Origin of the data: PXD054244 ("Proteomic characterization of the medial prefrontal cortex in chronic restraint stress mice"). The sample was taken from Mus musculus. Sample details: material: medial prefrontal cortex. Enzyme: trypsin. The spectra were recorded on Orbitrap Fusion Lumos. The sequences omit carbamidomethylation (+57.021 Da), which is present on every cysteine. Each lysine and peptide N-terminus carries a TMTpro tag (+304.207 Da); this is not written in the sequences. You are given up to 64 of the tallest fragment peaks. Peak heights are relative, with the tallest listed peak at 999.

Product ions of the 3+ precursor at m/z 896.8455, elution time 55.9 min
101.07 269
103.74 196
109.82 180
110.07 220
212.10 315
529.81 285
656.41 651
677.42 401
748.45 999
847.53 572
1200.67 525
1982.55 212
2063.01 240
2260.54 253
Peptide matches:
- VSSVAVQTVAEISVQTEPLGTIR - weak, 60%
Matched peaks:
ion	m/z
imm Q	101.07
y6	656.41
b4	677.42
b5	748.45
b6	847.53
y11	1200.67